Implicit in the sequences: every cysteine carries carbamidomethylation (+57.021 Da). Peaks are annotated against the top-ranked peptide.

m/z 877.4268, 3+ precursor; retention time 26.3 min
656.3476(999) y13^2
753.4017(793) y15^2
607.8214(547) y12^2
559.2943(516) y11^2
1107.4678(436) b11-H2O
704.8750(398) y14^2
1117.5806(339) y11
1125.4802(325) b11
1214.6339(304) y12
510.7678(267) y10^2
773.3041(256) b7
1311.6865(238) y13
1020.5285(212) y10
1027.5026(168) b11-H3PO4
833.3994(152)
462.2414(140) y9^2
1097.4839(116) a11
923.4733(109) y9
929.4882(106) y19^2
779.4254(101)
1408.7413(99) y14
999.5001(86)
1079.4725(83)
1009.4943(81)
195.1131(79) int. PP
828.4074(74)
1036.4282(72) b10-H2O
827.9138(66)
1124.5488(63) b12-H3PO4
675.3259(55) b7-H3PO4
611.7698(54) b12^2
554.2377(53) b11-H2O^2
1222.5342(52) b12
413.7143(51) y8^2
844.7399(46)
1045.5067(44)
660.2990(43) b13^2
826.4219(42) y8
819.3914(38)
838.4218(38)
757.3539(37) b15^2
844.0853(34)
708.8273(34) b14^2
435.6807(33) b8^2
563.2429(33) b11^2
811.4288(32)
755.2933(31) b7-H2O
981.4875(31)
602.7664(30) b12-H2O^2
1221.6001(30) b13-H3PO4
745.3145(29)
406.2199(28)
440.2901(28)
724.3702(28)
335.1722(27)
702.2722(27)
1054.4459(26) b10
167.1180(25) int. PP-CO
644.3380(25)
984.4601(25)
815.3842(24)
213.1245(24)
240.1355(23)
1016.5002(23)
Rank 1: ARSS[Phospho]YGAPPSAPPPPPPPPPQGGSQR
P(correct): 0.50
Alternatives: ARS[Phospho]SYGAPPSAPPPPPPPPPQGGSQR (confidence 0.40)
These differ only in where the modification sits.
Protein match: Transmembrane protein 121B (Tmem121b, Q99MX7) | Species: Mus musculus

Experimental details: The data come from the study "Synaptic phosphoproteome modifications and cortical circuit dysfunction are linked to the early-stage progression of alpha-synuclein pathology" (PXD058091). Taxon: Mus musculus. Recorded for this sample: strain: C57; material: sensorimotor cortex homogenate; treatment: alpha-synuclein preformed fibrils; time: 3 months post-injection; extract: phosphopeptide enrichment (PolyMAC). Proteolysis: trypsin. Run on Orbitrap Fusion Lumos, fragmented with HCD.